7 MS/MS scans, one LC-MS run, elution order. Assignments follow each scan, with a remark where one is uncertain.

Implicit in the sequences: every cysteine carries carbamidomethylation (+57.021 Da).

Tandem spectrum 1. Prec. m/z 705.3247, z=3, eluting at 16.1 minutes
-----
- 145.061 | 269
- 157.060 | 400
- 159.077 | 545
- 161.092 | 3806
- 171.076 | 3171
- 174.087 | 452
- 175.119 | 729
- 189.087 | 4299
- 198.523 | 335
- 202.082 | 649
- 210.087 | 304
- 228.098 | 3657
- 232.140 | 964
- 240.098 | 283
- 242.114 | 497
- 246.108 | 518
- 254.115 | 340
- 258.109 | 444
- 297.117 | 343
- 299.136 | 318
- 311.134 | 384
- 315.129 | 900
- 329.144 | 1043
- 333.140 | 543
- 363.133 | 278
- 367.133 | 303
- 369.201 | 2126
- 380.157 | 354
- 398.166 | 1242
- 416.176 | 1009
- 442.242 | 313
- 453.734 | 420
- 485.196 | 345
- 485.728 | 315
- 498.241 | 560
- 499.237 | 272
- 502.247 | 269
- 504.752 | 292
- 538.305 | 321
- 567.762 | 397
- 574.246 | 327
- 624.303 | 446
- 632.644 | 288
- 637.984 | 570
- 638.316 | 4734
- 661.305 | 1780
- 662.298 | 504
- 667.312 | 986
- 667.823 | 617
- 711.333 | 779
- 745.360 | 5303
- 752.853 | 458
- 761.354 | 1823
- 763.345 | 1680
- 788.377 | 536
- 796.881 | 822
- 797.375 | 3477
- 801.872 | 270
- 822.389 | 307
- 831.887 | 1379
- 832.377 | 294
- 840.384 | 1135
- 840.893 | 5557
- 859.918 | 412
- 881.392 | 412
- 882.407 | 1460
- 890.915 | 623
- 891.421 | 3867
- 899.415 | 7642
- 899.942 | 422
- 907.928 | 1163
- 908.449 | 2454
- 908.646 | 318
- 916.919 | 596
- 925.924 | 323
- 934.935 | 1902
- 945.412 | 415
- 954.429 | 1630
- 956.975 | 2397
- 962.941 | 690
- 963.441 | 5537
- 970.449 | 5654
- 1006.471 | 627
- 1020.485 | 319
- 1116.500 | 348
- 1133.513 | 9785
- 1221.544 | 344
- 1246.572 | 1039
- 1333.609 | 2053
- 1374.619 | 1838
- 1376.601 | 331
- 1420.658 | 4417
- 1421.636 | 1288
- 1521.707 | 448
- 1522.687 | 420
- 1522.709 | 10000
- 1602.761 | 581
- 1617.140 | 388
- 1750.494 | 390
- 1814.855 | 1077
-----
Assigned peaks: y1+ +R = 175.119; y2+ +G = 232.140; y3+ +H = 369.201; y4+ +E = 498.241; y5+ +Y = 661.305; y7+ +HT = 899.415; y8+ +A = 970.449; y8++ = 485.728; y9+ +Y = 1133.513; y11++ +SI = 667.312; y12+ +S = 1420.658; y13+ +T = 1521.707; y13++ = 761.354; y14++ +A = 796.881; y15++ +S = 840.384; y16++ +T = 890.915; y18++ +GS = 962.941; b2+ +ST = 189.087; b3+ +G = 246.108; b4+ +S = 333.140; y7-H2O+ = 881.392; y16-NH3++ = 882.407; y17-NH3++ = 925.924; y18-NH3++ = 954.429; b2-H2O+ = 171.076; b3-H2O+ = 228.098; b4-H2O+ = 315.129; b5-H2O+ = 416.176; b7-H2O+ = 574.246; a2+ = 161.092; internal GS = 145.061; internal TG = 159.077; y15++ iso1 = 840.893; y16++ iso1 = 891.421; y18++ iso1 = 963.441; y13+ iso1 = 1522.709
Leading candidate: STGSTSATSSIYAHTYEHGR isolated at M+1 (very strong, 99%)
Mods: none | Formula: C88H133N27O34 | Species: Sordaria macrospora

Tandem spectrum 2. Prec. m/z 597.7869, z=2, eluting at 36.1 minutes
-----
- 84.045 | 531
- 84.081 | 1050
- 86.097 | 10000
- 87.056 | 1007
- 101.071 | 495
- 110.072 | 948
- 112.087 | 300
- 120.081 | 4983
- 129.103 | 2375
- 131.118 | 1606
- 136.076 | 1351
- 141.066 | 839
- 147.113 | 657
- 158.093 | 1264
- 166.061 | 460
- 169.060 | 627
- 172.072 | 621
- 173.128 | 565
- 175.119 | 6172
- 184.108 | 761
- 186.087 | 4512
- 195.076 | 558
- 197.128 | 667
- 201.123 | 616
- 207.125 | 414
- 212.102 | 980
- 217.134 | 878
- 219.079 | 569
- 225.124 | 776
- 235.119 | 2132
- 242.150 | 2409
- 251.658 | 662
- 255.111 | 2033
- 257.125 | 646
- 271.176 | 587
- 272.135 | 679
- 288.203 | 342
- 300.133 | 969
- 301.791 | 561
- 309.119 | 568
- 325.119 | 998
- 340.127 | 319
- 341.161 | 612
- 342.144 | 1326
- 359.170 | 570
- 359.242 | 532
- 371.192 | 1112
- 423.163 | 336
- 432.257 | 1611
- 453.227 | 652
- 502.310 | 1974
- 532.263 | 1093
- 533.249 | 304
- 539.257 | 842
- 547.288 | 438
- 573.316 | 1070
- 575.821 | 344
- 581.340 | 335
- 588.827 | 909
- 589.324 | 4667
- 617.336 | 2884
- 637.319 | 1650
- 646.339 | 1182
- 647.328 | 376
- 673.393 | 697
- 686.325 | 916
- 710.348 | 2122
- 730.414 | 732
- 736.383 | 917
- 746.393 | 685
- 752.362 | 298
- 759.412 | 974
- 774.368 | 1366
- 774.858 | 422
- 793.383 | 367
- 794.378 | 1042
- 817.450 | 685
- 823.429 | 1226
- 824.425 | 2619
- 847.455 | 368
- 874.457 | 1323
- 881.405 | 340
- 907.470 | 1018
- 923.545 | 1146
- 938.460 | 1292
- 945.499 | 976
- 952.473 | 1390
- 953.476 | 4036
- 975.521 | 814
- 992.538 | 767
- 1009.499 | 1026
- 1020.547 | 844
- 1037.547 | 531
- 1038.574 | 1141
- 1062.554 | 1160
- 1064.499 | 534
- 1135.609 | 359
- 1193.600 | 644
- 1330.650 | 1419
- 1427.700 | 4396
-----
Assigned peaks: y1+ +R = 175.119; y2+ +L = 288.203; y3+ +A = 359.242; y5+ +M[+15.9949]M = 637.319; y6+ +V = 736.383; y7+ +S = 823.429; y8+ +N[+0.9840] = 938.460; y9+ +A = 1009.499; b2+ +AN = 186.087; b3+ +A = 257.125; y2-NH3+ = 271.176; y5-CH4SO+ = 573.316; b2-NH3+ = 169.060; a2+ = 158.093; Imm-L/I = 86.097; Imm-N = 87.056; Imm-R-NH3 = 112.087
Leading candidate: ANAN[+0.9840]SVM[+15.9949]MALR (strong, 90%)
Mods: deamidation on N4 and oxidation on M7 | Formula: C47H83N15O17S2 | Species: Sordaria macrospora

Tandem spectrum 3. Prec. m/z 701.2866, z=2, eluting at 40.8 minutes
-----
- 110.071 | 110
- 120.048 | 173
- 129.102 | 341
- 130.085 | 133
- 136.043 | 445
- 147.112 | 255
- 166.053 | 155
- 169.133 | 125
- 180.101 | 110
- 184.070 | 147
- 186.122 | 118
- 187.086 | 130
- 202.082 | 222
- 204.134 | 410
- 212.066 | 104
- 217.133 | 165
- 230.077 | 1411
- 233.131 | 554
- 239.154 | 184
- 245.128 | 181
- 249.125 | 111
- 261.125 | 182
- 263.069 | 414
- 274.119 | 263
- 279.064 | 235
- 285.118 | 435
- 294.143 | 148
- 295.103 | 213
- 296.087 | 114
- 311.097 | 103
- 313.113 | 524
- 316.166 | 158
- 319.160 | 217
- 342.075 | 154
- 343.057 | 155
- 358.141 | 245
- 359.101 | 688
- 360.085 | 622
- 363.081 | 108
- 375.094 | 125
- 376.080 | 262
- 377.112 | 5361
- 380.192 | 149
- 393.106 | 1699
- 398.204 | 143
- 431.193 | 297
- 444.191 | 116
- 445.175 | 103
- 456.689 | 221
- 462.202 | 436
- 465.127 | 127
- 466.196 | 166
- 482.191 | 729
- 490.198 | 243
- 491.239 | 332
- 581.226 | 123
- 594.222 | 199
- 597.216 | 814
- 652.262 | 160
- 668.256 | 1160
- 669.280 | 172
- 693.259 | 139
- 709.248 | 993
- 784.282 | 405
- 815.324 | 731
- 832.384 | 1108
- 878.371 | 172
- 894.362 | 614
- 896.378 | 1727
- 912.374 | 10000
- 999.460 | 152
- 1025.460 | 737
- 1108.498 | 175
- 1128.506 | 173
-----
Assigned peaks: y1+ +K = 147.112; y2+ +G = 204.134; y3+ +D = 319.160; y4+ +M[+31.9898] = 482.191; y5+ +D = 597.216; y6+ +A = 668.256; y7+ +F = 815.324; y8+ +P = 912.374; y8++ = 456.689; y9+ +I = 1025.460; b2+ +ND = 230.077; b3+ +M[+15.9949] = 377.112; b4+ +I = 490.198; y1-H2O+ = 129.102; y1-NH3+ = 130.085; y2-H2O+ = 186.122; y8-H2O+ = 894.362; y10-CH4SO+ = 1108.498; b2-H2O+ = 212.066; b3-CH4SO+ = 313.113; b3-H2O+ = 359.101; b3-NH3+ = 360.085; a2+ = 202.082; a4+ = 462.202; internal PF-CO = 217.133; internal M[+15.9949]I-CO = 233.131; internal PF = 245.128; internal M[+15.9949]I = 261.125; internal DM[+15.9949] = 263.069; internal DM[+31.9898] = 279.064; internal PFA = 316.166; internal PFAD = 431.193; internal ADM[+31.9898]D = 465.127; internal PFADM[+31.9898] = 594.222; internal PFADM[+31.9898]D = 709.248
Leading candidate: NDM[+15.9949]IPFADM[+31.9898]DGK (strong, 90%)
Mods: oxidation on M3 and dioxidation on M9 | Formula: C57H88N14O23S2 | Species: Sordaria macrospora

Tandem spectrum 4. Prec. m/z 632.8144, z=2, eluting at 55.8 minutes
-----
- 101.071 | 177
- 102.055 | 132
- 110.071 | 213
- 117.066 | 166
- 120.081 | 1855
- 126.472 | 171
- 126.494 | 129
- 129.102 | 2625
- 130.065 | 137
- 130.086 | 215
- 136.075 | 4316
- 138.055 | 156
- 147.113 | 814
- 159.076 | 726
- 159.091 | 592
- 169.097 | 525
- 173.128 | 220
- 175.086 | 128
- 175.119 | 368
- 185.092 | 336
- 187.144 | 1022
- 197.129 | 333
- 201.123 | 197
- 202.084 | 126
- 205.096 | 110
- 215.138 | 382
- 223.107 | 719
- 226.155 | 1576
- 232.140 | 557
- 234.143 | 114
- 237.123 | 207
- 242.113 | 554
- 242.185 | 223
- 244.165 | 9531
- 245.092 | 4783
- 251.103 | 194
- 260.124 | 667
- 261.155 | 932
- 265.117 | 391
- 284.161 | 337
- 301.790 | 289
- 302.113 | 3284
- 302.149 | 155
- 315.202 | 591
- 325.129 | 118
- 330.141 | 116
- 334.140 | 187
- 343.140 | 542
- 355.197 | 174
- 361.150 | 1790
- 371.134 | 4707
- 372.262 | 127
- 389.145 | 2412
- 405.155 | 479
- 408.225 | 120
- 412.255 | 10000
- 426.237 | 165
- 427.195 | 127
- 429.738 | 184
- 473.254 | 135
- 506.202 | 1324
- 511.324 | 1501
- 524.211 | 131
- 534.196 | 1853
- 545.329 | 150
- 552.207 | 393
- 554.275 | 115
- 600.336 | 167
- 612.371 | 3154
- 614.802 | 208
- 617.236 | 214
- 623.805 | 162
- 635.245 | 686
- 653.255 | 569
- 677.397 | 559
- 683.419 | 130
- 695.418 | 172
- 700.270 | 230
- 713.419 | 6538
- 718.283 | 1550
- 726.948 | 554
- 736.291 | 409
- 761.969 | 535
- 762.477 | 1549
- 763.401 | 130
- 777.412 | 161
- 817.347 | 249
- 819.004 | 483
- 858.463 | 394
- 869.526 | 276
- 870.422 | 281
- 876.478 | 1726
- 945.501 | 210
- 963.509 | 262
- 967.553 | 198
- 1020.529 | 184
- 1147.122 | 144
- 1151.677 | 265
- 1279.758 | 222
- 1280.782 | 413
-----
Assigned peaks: y1+ +K = 147.113; y2+ +P = 244.165; y3+ +A = 315.202; y4+ +P = 412.255; y5+ +V = 511.324; y6+ +T = 612.371; y7+ +T = 713.419; y8+ +Y = 876.478; y9+ +S = 963.509; y10+ +G = 1020.529; b2+ +FN[-17.0265] = 245.092; b3+ +G = 302.113; b4+ +S = 389.145; b5+ +Y = 552.207; b6+ +T = 653.255; y1-H2O+ = 129.102; y1-NH3+ = 130.086; y2-H2O+ = 226.155; y8-H2O+ = 858.463; y8-H2O++ = 429.738; y9-H2O+ = 945.501; y9-H2O++ = 473.254; b4-H2O+ = 371.134; b5-H2O+ = 534.196; b6-H2O+ = 635.245; b7-H2O+ = 736.291; a4+ = 361.150; a5+ = 524.211; precursor-H2O++ = 623.805; internal PA = 169.097; internal TV-CO = 173.128; internal VP = 197.129; internal TV = 201.123; internal SY-CO = 223.107; internal YT-CO = 237.123; internal SY = 251.103; internal YT = 265.117; Imm-F = 120.081; Imm-Y = 136.075
Leading candidate: FN[-17.0265]GSYTTVPAPK (moderate, 75%); else another sequence or form (very weak, 25%)

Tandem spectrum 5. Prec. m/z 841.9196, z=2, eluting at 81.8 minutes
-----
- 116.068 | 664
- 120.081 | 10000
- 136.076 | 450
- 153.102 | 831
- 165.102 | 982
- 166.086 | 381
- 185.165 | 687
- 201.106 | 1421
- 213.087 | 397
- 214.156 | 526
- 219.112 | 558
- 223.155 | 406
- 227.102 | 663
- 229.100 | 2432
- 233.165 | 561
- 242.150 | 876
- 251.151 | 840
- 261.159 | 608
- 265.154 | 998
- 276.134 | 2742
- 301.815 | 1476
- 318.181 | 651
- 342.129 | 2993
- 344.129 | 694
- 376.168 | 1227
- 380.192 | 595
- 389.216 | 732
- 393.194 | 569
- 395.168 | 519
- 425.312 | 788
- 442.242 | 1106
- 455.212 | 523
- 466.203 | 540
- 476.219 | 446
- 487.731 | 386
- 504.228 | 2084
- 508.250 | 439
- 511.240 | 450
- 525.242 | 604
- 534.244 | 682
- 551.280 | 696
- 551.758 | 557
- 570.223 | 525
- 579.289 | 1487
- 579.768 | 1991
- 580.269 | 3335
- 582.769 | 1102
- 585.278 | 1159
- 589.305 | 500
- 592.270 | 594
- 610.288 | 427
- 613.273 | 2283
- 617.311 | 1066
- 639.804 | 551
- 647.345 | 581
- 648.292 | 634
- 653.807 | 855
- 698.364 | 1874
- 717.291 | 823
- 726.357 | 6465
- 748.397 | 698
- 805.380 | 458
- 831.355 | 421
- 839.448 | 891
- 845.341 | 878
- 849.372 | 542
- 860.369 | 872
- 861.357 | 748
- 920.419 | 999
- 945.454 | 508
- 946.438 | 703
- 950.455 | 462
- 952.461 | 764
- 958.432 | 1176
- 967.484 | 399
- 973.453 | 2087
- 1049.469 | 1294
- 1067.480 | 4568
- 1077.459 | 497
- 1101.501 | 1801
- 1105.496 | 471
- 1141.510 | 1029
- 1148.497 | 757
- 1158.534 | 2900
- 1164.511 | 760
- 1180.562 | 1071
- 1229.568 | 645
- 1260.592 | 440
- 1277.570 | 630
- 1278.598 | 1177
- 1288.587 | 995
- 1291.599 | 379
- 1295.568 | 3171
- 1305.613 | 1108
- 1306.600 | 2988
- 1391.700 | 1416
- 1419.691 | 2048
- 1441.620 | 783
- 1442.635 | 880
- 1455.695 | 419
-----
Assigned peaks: y1+ +F = 166.086; y2+ +V = 265.154; b4+ = 442.242; b8+ = 860.369; b9+ +L = 973.453; b10+ +Q = 1101.501; b11+ +G = 1158.534; b11++ = 579.768; b12+ +F = 1305.613; b11-NH3+ = 1141.510; b12-NH3+ = 1288.587; a9+ = 945.454; internal GFL = 318.181; Imm-F = 120.081
Leading candidate: RVADNCSGLQGFLVF (very strong, 99%)
Mods: only the fixed ones | Formula: C74H115N21O22S | Species: Sordaria macrospora

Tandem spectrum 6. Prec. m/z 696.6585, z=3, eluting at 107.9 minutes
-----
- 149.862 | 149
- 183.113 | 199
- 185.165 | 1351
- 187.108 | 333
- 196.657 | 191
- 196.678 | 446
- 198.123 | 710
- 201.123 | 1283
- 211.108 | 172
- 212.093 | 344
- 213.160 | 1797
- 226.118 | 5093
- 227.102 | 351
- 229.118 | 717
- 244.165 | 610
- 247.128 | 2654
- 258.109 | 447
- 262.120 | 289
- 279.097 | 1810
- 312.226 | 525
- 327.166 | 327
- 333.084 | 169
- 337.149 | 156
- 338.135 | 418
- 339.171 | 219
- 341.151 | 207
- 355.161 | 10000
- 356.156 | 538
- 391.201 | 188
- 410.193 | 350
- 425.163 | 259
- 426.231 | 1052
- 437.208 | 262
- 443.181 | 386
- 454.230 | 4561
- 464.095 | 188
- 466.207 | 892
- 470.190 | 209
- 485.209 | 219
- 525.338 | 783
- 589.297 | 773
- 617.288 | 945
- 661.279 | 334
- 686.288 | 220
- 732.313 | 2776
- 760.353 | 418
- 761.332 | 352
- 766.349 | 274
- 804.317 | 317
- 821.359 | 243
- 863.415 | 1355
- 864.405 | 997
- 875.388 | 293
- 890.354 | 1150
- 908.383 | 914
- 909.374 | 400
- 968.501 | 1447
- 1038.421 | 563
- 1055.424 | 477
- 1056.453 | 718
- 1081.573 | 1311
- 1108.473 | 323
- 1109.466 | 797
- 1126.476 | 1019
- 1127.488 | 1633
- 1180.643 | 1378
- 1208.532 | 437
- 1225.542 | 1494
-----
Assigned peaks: y2+ +DL = 247.128; y3+ +Y = 410.193; y6+ +QEV = 766.349; y7+ +P = 863.415; b4+ = 466.207; b7+ +PEE = 821.359; b8+ +S = 908.383; b10+ +FA = 1126.476; b11+ +V = 1225.542; y2-H2O+ = 229.118; b7-NH3+ = 804.317; b8-H2O+ = 890.354; b9-NH3+ = 1038.421; b10-H2O+ = 1108.473; b10-NH3+ = 1109.466; b11-NH3+ = 1208.532; internal PQE-H2O = 337.149; internal PQE = 355.161; internal VPQE = 454.230; internal NPEE = 470.190; internal PQEVY = 617.288; internal PEESFA = 661.279; internal PQEVYD = 732.313
Leading candidate: FGFNPEESFAVPQEVYDL (strong, 90%)
Mods: none | Formula: C98H134N20O31 | Species: Sordaria macrospora

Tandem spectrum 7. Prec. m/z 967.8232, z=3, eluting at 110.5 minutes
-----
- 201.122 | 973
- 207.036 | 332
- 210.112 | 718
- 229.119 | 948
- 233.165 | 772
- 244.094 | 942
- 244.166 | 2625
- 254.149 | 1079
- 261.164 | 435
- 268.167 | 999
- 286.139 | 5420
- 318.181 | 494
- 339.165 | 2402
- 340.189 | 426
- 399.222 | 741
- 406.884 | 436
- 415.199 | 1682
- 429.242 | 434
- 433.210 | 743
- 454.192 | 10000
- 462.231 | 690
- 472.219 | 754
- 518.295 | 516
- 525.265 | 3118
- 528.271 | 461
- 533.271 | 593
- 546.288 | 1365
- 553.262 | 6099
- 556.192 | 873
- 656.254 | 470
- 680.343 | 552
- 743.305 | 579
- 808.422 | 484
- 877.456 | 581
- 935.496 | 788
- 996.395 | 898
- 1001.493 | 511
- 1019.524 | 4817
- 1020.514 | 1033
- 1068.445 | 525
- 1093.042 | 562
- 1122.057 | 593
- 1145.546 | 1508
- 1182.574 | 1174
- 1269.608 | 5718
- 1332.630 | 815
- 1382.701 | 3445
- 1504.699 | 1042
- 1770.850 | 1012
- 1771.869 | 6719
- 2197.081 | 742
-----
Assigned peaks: no ion series assigned
Leading candidate: no confident match

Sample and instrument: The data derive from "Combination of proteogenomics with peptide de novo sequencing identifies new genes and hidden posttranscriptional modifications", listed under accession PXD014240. Source species: Sordaria macrospora. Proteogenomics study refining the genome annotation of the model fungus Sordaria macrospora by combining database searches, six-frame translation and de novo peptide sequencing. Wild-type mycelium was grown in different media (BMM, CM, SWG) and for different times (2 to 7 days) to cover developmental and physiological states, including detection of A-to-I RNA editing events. Recorded for this sample: strain: R19027 (wild type); genotype: wild type; genome: PRJNA391581; material: mycelium; time: 7 days; medium: BMM liquid medium; method: trypsin digestion, pH 8. For digestion, trypsin was used.